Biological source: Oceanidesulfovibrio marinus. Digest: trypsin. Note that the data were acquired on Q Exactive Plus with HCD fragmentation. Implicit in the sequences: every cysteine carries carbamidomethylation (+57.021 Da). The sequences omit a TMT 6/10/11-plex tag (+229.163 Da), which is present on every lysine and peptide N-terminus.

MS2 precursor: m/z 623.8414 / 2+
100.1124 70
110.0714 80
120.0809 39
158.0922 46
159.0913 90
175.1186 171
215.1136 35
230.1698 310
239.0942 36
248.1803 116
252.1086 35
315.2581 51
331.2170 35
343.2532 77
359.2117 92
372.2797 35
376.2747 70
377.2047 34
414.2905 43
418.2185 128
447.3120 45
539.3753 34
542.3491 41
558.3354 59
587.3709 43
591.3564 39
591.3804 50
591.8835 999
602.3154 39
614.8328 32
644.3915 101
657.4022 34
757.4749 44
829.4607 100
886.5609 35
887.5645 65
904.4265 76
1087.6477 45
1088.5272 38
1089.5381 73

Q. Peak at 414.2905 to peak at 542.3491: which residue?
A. Gap of 128.0586 observed, consistent with residue mass 128.0586 for glutamine (Q).

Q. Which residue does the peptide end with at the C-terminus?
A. Arginine (R).

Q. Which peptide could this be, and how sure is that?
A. LAQASEWGR
Confidence in the match: 0.98

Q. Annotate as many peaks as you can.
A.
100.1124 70 ?
110.0714 80 ?
120.0809 39 ?
158.0922 46 y(1)-NH3+
159.0913 90 imm. W
175.1186 171 y(1)+
215.1136 35 y(2)-NH3+
230.1698 310 cleaved tag
239.0942 36 ?
248.1803 116 ?
252.1086 35 ?
315.2581 51 a(1)+
331.2170 35 ?
343.2532 77 b(1)+
359.2117 92 ?
372.2797 35 ?
376.2747 70 ?
377.2047 34 ?
414.2905 43 b(2)+
418.2185 128 y(3)+
447.3120 45 ?
539.3753 34 ?
542.3491 41 b(3)+
558.3354 59 ?
587.3709 43 ?
591.3564 39 ?
591.3804 50 ?
591.8835 999 ?
602.3154 39 ?
614.8328 32 precursor-H2O++
644.3915 101 ?
657.4022 34 ?
757.4749 44 ?
829.4607 100 b(6)+
886.5609 35 ?
887.5645 65 ?
904.4265 76 y(8)+
1087.6477 45 ?
1088.5272 38 ?
1089.5381 73 ?

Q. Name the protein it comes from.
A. FprA family A-type flavoprotein (DQK91_13865, A0A6P1ZEH7), residues 383 to 391.